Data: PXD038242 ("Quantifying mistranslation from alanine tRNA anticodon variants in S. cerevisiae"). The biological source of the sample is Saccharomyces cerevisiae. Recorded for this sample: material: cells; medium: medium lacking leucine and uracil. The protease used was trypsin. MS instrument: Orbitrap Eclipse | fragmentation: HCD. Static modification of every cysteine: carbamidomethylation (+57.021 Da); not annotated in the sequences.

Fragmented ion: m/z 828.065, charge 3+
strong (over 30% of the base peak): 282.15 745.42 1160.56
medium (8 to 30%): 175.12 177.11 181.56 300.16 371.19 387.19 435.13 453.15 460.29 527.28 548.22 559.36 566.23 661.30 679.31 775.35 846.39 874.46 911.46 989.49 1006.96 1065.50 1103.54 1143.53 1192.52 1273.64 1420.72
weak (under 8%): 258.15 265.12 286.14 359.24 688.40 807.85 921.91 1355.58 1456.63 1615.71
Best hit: (+42.01)-SK(+42.01)AVGIDLGTTYSCVAHFSNDR (near certain, 99%)
Calculated monoisotopic mass: 2481.1594 Da
Bonds covered: 12 of 21
From protein: Heat shock protein SSA2 (SSA2, P10592)
Location: 2-23
Species: Saccharomyces cerevisiae
Observed mass: 2481.173 Da
Order not fixed by the main ion series: S1-K2, D7-L8, G9-T10, S13-V15, H17-D21
Peak labels: 175.12 -> y1, 282.15 -> b2-18, 286.14 -> internal GID, 300.16 -> b2, 371.19 -> b3, 387.19 -> internal DLGT, 527.28 -> b5, 775.35 -> y6, 807.85 -> y14^2+, 846.39 -> y7, 921.91 -> y16^2+, 1006.96 -> y18^2+, 1192.52 -> y10, 1273.64 -> b12-17, 1355.58 -> y11, 1456.63 -> y12